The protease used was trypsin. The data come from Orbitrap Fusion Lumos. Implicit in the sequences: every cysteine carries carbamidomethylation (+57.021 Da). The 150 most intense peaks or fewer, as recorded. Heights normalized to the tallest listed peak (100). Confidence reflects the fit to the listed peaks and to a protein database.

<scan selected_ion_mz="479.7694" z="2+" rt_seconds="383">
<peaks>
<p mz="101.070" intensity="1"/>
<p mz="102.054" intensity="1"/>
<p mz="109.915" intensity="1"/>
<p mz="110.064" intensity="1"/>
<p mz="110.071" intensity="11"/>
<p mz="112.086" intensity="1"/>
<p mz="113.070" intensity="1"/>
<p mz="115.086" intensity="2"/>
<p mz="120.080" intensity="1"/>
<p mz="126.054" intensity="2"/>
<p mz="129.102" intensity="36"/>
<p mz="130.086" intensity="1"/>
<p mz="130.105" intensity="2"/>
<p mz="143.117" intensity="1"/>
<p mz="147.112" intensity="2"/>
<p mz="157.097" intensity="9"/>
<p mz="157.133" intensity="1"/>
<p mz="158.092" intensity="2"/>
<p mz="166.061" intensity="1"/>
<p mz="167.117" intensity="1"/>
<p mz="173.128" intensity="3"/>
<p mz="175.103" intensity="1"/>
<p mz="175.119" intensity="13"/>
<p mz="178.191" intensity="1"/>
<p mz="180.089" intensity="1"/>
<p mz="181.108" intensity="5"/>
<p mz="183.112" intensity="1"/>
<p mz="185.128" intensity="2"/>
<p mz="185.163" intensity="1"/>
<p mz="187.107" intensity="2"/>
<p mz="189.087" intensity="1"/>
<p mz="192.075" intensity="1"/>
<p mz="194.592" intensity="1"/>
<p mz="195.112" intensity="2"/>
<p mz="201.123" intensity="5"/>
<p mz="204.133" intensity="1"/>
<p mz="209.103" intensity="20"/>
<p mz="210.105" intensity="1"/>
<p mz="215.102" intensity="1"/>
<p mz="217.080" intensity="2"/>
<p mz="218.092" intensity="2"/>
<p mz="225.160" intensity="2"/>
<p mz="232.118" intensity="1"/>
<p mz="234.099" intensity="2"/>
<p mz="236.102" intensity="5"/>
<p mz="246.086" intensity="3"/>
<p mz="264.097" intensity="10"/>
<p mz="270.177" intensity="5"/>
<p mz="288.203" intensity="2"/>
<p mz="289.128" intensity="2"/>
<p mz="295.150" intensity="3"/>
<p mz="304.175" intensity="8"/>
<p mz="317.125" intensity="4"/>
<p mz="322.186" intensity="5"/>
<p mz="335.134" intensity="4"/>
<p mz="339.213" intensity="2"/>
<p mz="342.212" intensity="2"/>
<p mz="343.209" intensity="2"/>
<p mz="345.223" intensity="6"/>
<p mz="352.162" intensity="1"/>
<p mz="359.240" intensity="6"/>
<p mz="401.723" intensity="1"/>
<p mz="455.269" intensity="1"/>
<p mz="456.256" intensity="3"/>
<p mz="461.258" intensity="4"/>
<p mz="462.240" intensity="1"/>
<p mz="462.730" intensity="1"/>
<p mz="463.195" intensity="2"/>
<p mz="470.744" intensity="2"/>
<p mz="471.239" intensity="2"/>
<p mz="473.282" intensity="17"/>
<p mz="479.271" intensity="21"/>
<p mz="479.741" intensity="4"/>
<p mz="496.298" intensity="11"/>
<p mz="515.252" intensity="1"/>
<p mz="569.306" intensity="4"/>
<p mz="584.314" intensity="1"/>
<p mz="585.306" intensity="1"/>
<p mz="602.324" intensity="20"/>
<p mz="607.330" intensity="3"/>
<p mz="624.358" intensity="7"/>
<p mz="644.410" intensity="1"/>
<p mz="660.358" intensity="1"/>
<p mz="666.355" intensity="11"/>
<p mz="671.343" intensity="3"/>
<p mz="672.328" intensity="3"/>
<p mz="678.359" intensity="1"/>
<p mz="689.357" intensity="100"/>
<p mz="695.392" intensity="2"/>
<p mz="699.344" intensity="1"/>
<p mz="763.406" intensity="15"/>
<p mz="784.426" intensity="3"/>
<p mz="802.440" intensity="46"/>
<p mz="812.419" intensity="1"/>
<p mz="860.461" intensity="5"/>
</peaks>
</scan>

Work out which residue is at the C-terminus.
R, that is, arginine.

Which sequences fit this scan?
GVISEQGLR
Estimated confidence: very strong

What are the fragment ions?
101.070 (immonium Q), 102.054 (immonium E), 112.086 (immonium R-NH3), 129.102 (a2), 130.105 (a2 M+1), 157.097 (b2), 158.092 (y1-NH3), 173.128 (int IS-CO), 175.119 (y1), 183.112 (int IS-H2O), 189.087 (int SE-CO), 201.123 (int IS), 217.080 (int SE), 270.177 (b3), 288.203 (y2), 345.223 (y3), 401.723 (y7^2), 455.269 (y4-H2O), 456.256 (y4-NH3), 473.282 (y4), 584.314 (y5-H2O), 602.324 (y5), 672.328 (y6-NH3), 689.357 (y6), 802.440 (y7)

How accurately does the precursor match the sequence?
The theoretical value, m/z 479.7694, yields a relative error of -0.1 ppm.

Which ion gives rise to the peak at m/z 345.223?
That peak, m/z 345.223, is y3: the last 3 residues (GLR), charge 1+.

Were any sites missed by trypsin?
Missed cleavages: none.